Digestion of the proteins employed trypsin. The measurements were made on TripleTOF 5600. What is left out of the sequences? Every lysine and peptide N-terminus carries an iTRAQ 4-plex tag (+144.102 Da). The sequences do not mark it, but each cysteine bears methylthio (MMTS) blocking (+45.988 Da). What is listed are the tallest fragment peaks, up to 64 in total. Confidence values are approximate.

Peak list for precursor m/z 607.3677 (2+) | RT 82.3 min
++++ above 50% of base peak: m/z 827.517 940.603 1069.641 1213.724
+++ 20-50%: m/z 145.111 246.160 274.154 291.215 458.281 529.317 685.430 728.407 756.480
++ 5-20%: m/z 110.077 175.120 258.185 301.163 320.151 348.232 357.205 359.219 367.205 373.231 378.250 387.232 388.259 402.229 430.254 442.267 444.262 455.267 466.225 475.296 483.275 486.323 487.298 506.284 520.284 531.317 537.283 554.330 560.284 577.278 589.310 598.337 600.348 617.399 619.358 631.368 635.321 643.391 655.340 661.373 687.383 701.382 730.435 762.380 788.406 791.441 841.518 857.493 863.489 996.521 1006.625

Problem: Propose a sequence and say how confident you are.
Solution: ELAAAQLVVR
Est. probability: 99%
Next best: -

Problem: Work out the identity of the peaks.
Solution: {"y1": 175.120, "y6": 685.430, "y7": 756.480, "y8": 827.517, "y9": 940.603, "b1": 274.154, "b2": 387.232, "b3": 458.281, "b4": 529.317, "b5": 600.348, "b6": 728.407, "a1": 246.160, "intact tag": 145.111}

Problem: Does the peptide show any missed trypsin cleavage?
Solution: Zero.